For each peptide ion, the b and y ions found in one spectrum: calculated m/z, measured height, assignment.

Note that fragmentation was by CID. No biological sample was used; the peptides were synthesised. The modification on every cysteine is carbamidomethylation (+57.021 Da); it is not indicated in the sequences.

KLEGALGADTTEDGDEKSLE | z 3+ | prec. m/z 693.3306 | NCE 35
238.639 (1%) y(4)^2
242.186 (1%) b(2)
250.147 (1%) b(5)^2
261.145 (2%) y(2)
303.161 (1%) y(5)^2
306.689 (1%) b(6)^2
335.200 (1%) b(7)^2
348.177 (1%) y(3)
370.719 (1%) b(8)^2
371.229 (1%) b(3)
389.185 (1%) y(7)^2
428.232 (1%) b(9)^2
428.250 (1%) b(4)
446.698 (1%) y(8)^2
476.271 (3%) y(4)
478.756 (1%) b(10)^2
499.287 (2%) b(5)
511.220 (2%) y(9)^2
529.280 (3%) b(11)^2
561.743 (2%) y(10)^2
593.801 (4%) b(12)^2
605.314 (5%) y(5)
612.267 (4%) y(11)^2
612.372 (4%) b(6)
651.315 (8%) b(13)^2
669.393 (2%) b(7)
669.781 (2%) y(12)^2
679.825 (5%) b(14)^2
705.299 (1%) y(13)^2
720.341 (2%) y(6)
733.810 (3%) y(14)^2
737.339 (3%) b(15)^2
740.430 (2%) b(8)
777.362 (5%) y(7)
790.352 (2%) y(15)^2
801.860 (4%) b(16)^2
854.381 (1%) y(17)^2
855.457 (2%) b(9)
865.908 (12%) b(17)^2
892.389 (7%) y(8)
909.424 (26%) b(18)^2
918.903 (2%) y(18)^2
965.966 (100%) b(19)^2
975.445 (12%) y(19)^2
1021.432 (2%) y(9)
1057.552 (1%) b(11)
1122.480 (1%) y(10)
1186.595 (1%) b(12)
1223.527 (1%) y(11)
1301.622 (1%) b(13)
1338.554 (1%) y(12)
1358.643 (1%) b(14)
1473.670 (1%) b(15)
1602.713 (1%) b(16)

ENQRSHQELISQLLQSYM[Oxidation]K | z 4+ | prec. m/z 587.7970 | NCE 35
229.109 (1%) y(3)^2
244.093 (1%) b(2)
251.453 (1%) b(6)^3
272.625 (1%) y(4)^2
294.139 (1%) b(7)^3
294.148 (1%) y(2)
308.146 (1%) b(5)^2
336.655 (5%) y(5)^2
337.153 (5%) b(8)^3
372.151 (1%) b(3)
376.675 (1%) b(6)^2
393.197 (8%) y(6)^2
412.542 (1%) b(10)^3
440.705 (1%) b(7)^2
441.553 (2%) b(11)^3
449.739 (4%) y(7)^2
457.212 (7%) y(3)
484.239 (3%) b(12)^3
513.768 (2%) y(8)^2
521.934 (35%) b(13)^3
528.253 (1%) b(4)
544.244 (16%) y(4)
557.284 (2%) y(9)^2
559.629 (31%) b(14)^3
561.768 (3%) b(9)^2
578.635 (10%) y(14)^3
602.315 (2%) b(15)^3
607.645 (1%) y(15)^3
615.284 (1%) b(5)
618.310 (7%) b(10)^2
631.326 (10%) b(16)^3
659.679 (1%) y(16)^3
661.826 (5%) b(11)^2
670.368 (3%) y(11)^2
672.302 (45%) y(5)
685.680 (2%) b(17)^3
702.365 (2%) y(17)^3
725.855 (51%) b(12)^2
734.692 (6%) b(18)^3
734.889 (6%) y(12)^2
740.379 (1%) y(18)^3
752.343 (2%) b(6)
782.397 (100%) b(13)^2
785.386 (12%) y(6)
798.919 (1%) y(13)^2
838.939 (13%) b(14)^2
867.448 (1%) y(14)^2
880.402 (1%) b(7)
898.470 (3%) y(7)
902.969 (1%) b(15)^2
910.964 (1%) y(15)^2
946.485 (1%) b(16)^2
1009.445 (1%) b(8)
1026.529 (1%) y(8)
1053.044 (1%) y(17)^2
1101.534 (1%) b(18)^2
1122.529 (1%) b(9)
1226.645 (1%) y(10)

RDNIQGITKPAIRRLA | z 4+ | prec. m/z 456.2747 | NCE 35
172.452 (1%) y(4)^3
180.124 (1%) y(3)^2
193.593 (1%) b(3)^2
203.139 (1%) y(2)
210.147 (1%) y(5)^3
250.135 (2%) b(4)^2
258.174 (1%) y(4)^2
266.177 (1%) y(7)^3
272.135 (2%) b(2)
314.164 (3%) b(5)^2
314.716 (2%) y(5)^2
342.557 (11%) y(9)^3
342.675 (11%) b(6)^2
342.861 (11%) b(9)^3
350.235 (1%) y(6)^2
359.240 (1%) y(3)
375.212 (2%) b(10)^3
380.252 (6%) y(10)^3
386.178 (33%) b(3)
399.217 (16%) b(7)^2
399.259 (16%) y(11)^3
436.586 (34%) b(12)^3
449.741 (1%) b(8)^2
462.809 (2%) y(8)^2
479.640 (4%) y(13)^3
488.620 (2%) b(13)^3
499.262 (27%) b(4)
513.333 (28%) y(9)^2
513.788 (22%) b(9)^2
515.341 (2%) y(4)
517.654 (4%) y(14)^3
555.997 (3%) y(15)^3
562.315 (2%) b(10)^2
569.875 (19%) y(10)^2
578.348 (13%) b(15)^3
597.833 (2%) b(11)^2
598.385 (100%) y(11)^2
627.321 (10%) b(5)
628.425 (2%) y(5)
654.375 (14%) b(12)^2
662.415 (16%) y(12)^2
684.342 (12%) b(6)
699.462 (1%) y(6)
718.957 (1%) y(13)^2
732.426 (1%) b(13)^2
796.515 (1%) y(7)
797.426 (1%) b(7)
810.476 (3%) b(14)^2
833.492 (1%) y(15)^2
898.474 (1%) b(8)
924.610 (1%) y(8)

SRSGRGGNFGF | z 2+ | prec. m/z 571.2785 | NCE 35
166.086 (12%) y(1)
223.108 (30%) y(2)
244.140 (20%) b(2)
272.651 (9%) b(5)^2
301.162 (9%) b(6)^2
329.673 (7%) b(7)^2
331.172 (11%) b(3)
370.176 (13%) y(3)
386.694 (28%) b(8)^2
388.194 (13%) b(4)
406.196 (10%) y(8)^2
460.228 (14%) b(9)^2
484.219 (4%) y(4)
488.739 (65%) b(10)^2
541.241 (10%) y(5)
544.295 (28%) b(5)
598.262 (4%) y(6)
601.316 (2%) b(6)
658.338 (9%) b(7)
754.363 (5%) y(7)
772.381 (2%) b(8)
811.385 (27%) y(8)
898.417 (100%) y(9)
919.449 (1%) b(9)
976.471 (3%) b(10)

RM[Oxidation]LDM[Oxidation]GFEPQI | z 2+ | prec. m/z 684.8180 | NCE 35
260.160 (3%) y(2)
304.144 (1%) b(2)
340.149 (7%) b(5)^2
357.213 (57%) y(3)
417.228 (2%) b(3)
442.194 (1%) b(7)^2
486.256 (6%) y(4)
506.715 (1%) b(8)^2
532.255 (5%) b(4)
555.241 (2%) b(9)^2
619.271 (34%) b(10)^2
633.324 (1%) y(5)
679.290 (1%) b(5)
690.346 (1%) y(6)
736.312 (2%) b(6)
837.381 (3%) y(7)
883.380 (17%) b(7)
952.408 (1%) y(8)
1012.423 (100%) b(8)
1065.492 (1%) y(9)
1109.475 (1%) b(9)
1237.534 (1%) b(10)

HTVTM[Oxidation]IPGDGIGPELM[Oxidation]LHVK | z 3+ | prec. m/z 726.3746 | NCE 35
220.119 (1%) b(4)^2
239.114 (2%) b(2)
246.181 (3%) y(2)
322.183 (1%) y(5)^2
338.182 (2%) b(3)
350.178 (1%) b(6)^2
383.240 (5%) y(3)
398.705 (1%) b(7)^2
427.215 (1%) b(8)^2
439.230 (1%) b(4)
443.247 (5%) y(7)^2
484.729 (2%) b(9)^2
491.773 (32%) y(8)^2
496.324 (6%) y(4)
513.240 (8%) b(10)^2
520.284 (69%) y(9)^2
569.782 (3%) b(11)^2
576.826 (11%) y(10)^2
586.265 (4%) b(5)
598.292 (11%) b(12)^2
605.337 (23%) y(11)^2
643.360 (10%) y(5)
662.850 (7%) y(12)^2
691.361 (8%) y(13)^2
699.349 (100%) b(6)
711.340 (11%) b(14)^2
739.887 (29%) y(14)^2
756.444 (6%) y(6)
767.882 (5%) b(15)^2
796.402 (4%) b(7)
796.429 (4%) y(15)^2
841.400 (5%) b(16)^2
853.424 (4%) b(8)
869.947 (2%) y(16)^2
885.486 (4%) y(7)
897.942 (5%) b(17)^2
920.471 (13%) y(17)^2
966.471 (13%) b(18)^2
968.451 (13%) b(9)
970.005 (26%) y(18)^2
982.539 (37%) y(8)
1016.006 (13%) b(19)^2
1020.529 (13%) y(19)^2
1025.472 (22%) b(10)
1039.560 (55%) y(9)
1138.556 (26%) b(11)
1152.645 (2%) y(10)
1195.578 (12%) b(12)
1209.666 (3%) y(11)
1292.630 (1%) b(13)
1324.693 (1%) y(12)
1381.714 (1%) y(13)
1421.673 (1%) b(14)
1478.767 (2%) y(14)